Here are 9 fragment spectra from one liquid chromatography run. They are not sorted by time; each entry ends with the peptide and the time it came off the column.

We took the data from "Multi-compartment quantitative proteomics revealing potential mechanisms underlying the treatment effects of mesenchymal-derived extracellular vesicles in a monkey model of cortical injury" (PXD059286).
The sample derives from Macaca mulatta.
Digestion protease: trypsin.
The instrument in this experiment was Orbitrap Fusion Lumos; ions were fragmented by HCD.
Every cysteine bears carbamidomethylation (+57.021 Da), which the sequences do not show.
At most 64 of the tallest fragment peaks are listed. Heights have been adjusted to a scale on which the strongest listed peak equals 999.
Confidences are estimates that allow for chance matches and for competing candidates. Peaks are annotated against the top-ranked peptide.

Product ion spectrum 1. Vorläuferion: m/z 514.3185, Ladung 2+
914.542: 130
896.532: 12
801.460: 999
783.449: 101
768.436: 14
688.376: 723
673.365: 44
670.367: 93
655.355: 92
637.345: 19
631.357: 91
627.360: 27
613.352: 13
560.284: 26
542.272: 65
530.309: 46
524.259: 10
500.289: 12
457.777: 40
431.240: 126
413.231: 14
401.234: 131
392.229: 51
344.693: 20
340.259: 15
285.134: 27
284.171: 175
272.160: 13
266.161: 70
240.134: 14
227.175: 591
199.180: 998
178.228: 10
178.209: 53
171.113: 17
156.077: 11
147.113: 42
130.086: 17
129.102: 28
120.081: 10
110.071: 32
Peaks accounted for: y7 801.460, a2 199.180, y6 688.376, b2 227.175, y2 284.171, y7(2+) 401.234, y8 914.542, y3 431.240, y7-18 783.449, y6-18 670.367, y5 631.357, y2-18 266.161, y7-18(2+) 392.229, y4 530.309, y1 147.113, y8(2+) 457.777, imm(H) 110.071, y1-18 129.102, internal FH 285.134, y6(2+) 344.693, internal IG 171.113, y1-17 130.086, b3 340.259, y3-18 413.231, internal IGT 272.160, y8-18 896.532, imm(F) 120.081
Peptide matches:
1. LLIGTVFHK [95%]
tR = 70.8 min

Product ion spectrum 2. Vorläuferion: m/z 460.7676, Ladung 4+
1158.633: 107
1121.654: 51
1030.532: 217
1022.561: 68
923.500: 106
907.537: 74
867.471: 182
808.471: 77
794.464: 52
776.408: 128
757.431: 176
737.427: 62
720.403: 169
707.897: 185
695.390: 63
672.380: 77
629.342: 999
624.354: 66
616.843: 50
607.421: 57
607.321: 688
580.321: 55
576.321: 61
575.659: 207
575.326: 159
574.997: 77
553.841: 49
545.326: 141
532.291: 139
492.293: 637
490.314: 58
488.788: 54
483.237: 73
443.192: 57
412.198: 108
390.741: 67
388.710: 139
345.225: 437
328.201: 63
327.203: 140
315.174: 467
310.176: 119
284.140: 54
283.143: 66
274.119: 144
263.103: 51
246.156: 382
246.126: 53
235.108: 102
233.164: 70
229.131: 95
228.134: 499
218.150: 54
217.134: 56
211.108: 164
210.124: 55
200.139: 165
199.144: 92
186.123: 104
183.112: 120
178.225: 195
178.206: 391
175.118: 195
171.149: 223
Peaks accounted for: y5 607.321, y4 492.293, b2 228.134, y3 345.225, y2 246.156, internal VV-28 171.149, y8 1030.532, y1 175.118, y12(2+) 707.897, y7 867.471, y13(2+) 757.431, y6 720.403, a2 200.139, b2-17 211.108, b3 327.203, b3-17 310.176, y9 1158.633, internal GK 186.123, internal DF-28 235.108, y2-17 229.131, internal VV 199.144, y11(2+) 672.380, y3-17 328.201, b2-18 210.124, internal DF 263.103
Peptide matches:
1. VQVVAGKKYFIDFVAR [99%]
tR = 80.0 min

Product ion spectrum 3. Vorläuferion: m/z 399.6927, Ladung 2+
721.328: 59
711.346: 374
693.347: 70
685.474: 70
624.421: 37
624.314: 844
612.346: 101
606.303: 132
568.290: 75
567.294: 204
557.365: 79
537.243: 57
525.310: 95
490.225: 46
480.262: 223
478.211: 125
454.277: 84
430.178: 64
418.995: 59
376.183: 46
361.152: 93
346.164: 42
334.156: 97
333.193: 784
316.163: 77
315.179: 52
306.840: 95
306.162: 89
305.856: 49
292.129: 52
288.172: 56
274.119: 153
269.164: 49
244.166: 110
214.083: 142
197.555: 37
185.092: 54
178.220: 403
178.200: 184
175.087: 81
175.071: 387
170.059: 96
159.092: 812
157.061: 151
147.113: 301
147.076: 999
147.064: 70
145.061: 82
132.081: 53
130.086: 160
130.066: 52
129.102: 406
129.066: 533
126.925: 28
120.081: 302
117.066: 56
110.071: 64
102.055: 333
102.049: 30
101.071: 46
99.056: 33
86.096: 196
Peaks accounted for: a2 147.076, y5 624.314, imm(W) 159.092, y2 333.193, y1-18 129.102, b2 175.071, y6 711.346, imm(F) 120.081, y1 147.113, y3 480.262, y4 567.294, y1-17 130.086, internal GSF-18 274.119, b2-18 157.061, b3-18 214.083, y5-18 606.303, internal GSFW 478.211, internal FW 334.156, internal FW-28 306.162, internal SG 145.061, y2-17 316.163, internal SG-28 117.066, internal GSF 292.129, y2-18 315.179
Peptide matches:
1. SSGSFWK [99%]
tR = 38.8 min

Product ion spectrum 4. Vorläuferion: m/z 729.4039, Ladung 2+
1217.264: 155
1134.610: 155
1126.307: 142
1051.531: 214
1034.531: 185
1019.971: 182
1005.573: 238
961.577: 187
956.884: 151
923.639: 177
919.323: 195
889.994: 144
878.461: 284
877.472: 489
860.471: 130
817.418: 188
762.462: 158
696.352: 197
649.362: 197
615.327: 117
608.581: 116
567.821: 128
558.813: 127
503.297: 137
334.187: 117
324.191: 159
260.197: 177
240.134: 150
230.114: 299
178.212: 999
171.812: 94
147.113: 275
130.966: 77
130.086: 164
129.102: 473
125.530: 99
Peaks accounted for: y7 877.472, y1-18 129.102, y1 147.113, y8 1005.573, b9 1051.531, y5 649.362, b6 696.352, b9-17 1034.531, y2 260.197, y1-17 130.086, b3 324.191, y6 762.462, y9 1134.610, y8(2+) 503.297, y9(2+) 567.821, y9-18(2+) 558.813
Peptide matches:
1. (pyro)-QLVEKDLQNFLK [99%]
tR = 125.7 min

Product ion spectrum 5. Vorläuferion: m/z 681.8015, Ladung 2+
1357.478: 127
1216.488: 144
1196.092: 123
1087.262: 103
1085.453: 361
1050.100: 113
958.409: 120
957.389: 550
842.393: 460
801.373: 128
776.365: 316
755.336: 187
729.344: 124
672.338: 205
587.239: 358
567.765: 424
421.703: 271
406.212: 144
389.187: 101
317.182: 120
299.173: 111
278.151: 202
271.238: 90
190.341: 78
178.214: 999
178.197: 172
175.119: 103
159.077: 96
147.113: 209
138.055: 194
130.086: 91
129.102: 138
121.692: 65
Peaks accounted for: b9 957.389, y10(2+) 567.765, b10 1085.453, b5 587.239, y7 776.365, y1 147.113, y2 278.151, b7 755.336, y3 406.212, b11 1216.488, y1-18 129.102, y3-17 389.187, internal AS 159.077, y1-17 130.086
Peptide matches:
1. (ac)-ADSRDPASDQMK [99%]
tR = 25.6 min

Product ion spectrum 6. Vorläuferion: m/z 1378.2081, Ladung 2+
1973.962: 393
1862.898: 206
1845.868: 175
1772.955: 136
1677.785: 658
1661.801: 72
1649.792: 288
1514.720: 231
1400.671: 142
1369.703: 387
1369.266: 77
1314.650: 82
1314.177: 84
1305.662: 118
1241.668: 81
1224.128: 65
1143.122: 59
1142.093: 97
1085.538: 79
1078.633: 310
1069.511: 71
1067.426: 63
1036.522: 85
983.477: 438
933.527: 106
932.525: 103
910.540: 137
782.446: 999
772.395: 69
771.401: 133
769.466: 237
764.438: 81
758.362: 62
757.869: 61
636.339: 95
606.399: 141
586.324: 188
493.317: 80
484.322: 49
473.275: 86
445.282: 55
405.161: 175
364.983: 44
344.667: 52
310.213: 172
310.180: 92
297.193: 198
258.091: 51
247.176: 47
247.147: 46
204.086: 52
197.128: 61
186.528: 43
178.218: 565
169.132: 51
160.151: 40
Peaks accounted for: y6 782.446, b14 1677.785, b8 983.477, b17 1973.962, p-17(2+) 1369.703, y9 1078.633, a14 1649.792, b13 1514.720, internal PAK 297.193, y4 586.324, b3 405.161, b16 1845.868, internal PVL 310.213, b12 1400.671, internal PAKPVL 606.399, y7 910.540, y15 1772.955, b6 771.401, b20(2+) 1142.093, internal PVLYY 636.339, y2 310.180, internal PVLY 473.275, internal PAKPV 493.317, b19(2+) 1085.538, b13(2+) 757.869, internal PV 197.128, internal PV-28 169.132, b2 258.091
Peptide matches:
1. CPFPLRPDNGFVNYPAKPVLYYK [99%]
tR = 103.1 min

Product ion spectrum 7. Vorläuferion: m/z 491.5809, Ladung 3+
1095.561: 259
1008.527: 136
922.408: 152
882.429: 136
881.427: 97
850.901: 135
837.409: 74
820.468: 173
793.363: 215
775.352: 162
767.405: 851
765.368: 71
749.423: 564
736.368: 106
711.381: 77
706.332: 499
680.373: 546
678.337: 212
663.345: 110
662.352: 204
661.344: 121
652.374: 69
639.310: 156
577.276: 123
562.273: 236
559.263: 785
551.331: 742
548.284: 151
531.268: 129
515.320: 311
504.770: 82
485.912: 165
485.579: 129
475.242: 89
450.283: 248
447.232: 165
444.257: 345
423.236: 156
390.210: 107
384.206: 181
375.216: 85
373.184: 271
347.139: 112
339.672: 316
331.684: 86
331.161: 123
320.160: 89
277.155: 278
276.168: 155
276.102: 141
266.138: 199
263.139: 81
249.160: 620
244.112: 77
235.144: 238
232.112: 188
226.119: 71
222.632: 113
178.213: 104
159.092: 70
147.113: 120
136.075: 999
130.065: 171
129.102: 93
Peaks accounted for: y6 767.405, b4 559.263, y4 551.331, y5 680.373, b5 706.332, b3 373.184, y3 450.283, b6 793.363, a5 678.337, y6(2+) 384.206, p-18(3+) 13C 485.912, b6-18 775.352, y4(2+) 276.168, b7 922.408, a4 531.268, p-18(3+) 485.579, y1 147.113, y5-17 663.345, y1-18 129.102, y5-18(2+) 331.684, a6 765.368, imm(W) 159.092
Peptide matches:
1. TRDWFSETFRK [99%]
Looks chimeric with: IYVSGMAPHPSLAK/3 at m/z 490.93, with b2 277.155, y5 515.320, y6 652.374, y8 820.468, y10 1008.527, y11 1095.561
tR = 55.5 min

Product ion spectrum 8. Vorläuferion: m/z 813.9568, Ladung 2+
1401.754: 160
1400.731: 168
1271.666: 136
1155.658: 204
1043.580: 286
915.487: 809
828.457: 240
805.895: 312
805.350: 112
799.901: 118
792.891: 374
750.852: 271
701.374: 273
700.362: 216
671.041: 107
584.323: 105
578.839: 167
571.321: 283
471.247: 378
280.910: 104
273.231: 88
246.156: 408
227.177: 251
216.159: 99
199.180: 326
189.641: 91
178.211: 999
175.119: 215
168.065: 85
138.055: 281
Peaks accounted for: y8 915.487, y2 246.156, b4 471.247, a2 199.180, y9 1043.580, y5 571.321, b2 227.177, y7 828.457, y6 700.362, y1 175.119, b10 1155.658, y12 1400.731, y10(2+) 578.839, b5 584.323
Peptide matches:
1. LIEDLKSKEVPEAR [99%]
tR = 38.1 min

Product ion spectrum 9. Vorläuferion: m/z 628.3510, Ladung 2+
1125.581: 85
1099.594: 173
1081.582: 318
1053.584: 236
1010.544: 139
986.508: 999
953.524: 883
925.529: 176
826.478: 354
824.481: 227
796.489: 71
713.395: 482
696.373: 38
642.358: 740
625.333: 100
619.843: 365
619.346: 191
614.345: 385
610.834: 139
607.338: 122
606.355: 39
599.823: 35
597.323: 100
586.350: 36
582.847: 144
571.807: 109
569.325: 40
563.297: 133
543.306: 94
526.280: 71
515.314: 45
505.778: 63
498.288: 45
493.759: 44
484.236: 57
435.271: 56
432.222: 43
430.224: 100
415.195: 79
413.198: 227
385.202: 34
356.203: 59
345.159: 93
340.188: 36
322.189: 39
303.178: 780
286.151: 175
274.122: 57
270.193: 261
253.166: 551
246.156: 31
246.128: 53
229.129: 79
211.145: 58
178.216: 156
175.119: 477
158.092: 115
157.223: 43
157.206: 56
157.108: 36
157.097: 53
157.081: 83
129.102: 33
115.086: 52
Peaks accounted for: y9 986.508, b8 953.524, y3 303.178, y6 642.358, b2-17 253.166, y7 713.395, y1 175.119, b5 614.345, p-17(2+) 619.843, y8 826.478, b10 1081.582, b2 270.193, a10 1053.584, b7 824.481, b3-17 413.198, p-18(2+) 619.346, a8 925.529, y3-17 286.151, b9 1010.544, y10-17(2+) 563.297, y1-17 158.092, y10(2+) 571.807, y6-17 625.333, b5-17 597.323, b3 430.224, b4 543.306, internal CLA 345.159, y10-17 1125.581, y2-17 229.129, y4-17 415.195, a7 796.489, b4-17 526.280, b9(2+) 505.778, b6(2+) 356.203, internal PL 211.145, internal CL 274.122, internal CL-28 246.128, a4 515.314, y9(2+) 493.759, y4 432.222, y7-17 696.373, a5 586.350, y1-18 157.108, internal PLE 340.188, y2 246.156
Peptide matches:
1. LRCLAPLEGAR [99%]
tR = 44.2 min